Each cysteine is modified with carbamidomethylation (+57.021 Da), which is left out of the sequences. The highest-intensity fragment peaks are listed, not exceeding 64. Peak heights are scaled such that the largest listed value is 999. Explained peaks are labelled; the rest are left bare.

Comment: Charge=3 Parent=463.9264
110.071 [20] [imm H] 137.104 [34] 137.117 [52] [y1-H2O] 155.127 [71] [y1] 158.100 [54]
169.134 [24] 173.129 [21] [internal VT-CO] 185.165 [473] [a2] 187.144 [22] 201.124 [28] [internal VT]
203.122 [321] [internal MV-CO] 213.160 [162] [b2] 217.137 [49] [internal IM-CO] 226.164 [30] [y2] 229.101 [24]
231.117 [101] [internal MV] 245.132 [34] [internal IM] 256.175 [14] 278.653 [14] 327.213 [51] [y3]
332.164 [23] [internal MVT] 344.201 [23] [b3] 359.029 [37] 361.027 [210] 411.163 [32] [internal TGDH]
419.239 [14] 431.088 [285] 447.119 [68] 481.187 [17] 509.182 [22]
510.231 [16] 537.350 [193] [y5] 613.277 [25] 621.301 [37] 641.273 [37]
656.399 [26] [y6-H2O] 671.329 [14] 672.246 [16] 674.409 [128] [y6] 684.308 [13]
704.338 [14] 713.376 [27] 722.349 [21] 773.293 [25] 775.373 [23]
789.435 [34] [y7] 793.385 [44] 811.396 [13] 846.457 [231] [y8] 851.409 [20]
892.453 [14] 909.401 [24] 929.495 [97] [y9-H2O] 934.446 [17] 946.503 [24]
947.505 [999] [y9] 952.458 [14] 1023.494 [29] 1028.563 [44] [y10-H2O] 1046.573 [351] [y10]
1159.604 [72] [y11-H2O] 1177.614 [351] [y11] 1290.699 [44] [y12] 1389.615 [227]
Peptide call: VIMVTGDHPITAK(+8)
P(correct): 99%
Mods: a heavy SILAC label on K13
Theoretical neutral mass: 1388.7577 Da
Matched intensity: 73%
Bond coverage: 11 of 12
Neutral mass: 1388.757 Da
Stretches of unproven order: P9-I10

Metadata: Organism: Homo sapiens. Enzymatic digestion was performed using trypsin. The peptides were measured on Orbitrap Fusion Lumos. Charge deconvolution was applied to those fragments whose charge was readable.